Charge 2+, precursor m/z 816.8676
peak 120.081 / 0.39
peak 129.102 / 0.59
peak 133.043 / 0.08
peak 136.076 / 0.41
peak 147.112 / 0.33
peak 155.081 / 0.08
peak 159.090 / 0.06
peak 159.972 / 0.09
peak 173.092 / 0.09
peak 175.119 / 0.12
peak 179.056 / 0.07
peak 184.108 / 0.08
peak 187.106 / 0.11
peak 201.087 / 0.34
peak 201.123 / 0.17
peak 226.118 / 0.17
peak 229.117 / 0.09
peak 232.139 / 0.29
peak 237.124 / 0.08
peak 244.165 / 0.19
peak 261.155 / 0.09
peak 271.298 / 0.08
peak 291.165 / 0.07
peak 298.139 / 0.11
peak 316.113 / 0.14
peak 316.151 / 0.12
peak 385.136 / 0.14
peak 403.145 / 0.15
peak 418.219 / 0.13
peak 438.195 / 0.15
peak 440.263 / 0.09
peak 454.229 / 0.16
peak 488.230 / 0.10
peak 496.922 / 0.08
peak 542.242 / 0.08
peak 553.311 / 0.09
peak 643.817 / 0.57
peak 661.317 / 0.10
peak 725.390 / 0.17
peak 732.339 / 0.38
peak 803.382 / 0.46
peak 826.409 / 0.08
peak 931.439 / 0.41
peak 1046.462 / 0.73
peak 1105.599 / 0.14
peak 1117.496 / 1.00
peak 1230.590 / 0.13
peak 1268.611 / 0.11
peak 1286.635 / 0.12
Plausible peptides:
* AEDSLADQAANEWGR, 0.99
PTMs: none
Error: +1.9 ppm
Backbone bonds with an ion: 11 of 14
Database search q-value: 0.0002
Protein: Serum amyloid A-1 protein (SAA1, P0DJI8)
Protein positions: 91-105
Observed mass: 1631.721 Da
Peptide ends: one end was not made by the enzyme
Stretches of unproven order: A1-E2, A10-E12
Fragment matches:
imm. W 159.09
a2 173.09
y1 175.12
b2 201.09
internal SL 201.12
y2 232.14
internal DSL-H2O 298.14
b3 316.11
internal DSL 316.15
b4-H2O 385.14
b4 403.15
y3 418.22
y6 732.34
y7 803.38
y8 931.44
y9 1046.46
y10 1117.50
y11 1230.59

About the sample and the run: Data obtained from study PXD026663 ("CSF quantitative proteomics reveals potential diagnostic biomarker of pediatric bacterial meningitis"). Sample organism: Homo sapiens. Experimental condition: material: cerebrospinal fluid. The peptides result from digestion with trypsin. Acquisition was done on Q Exactive. The peak lists were processed by MaxQuant, which moves fragments of known charge to their 1+ m/z.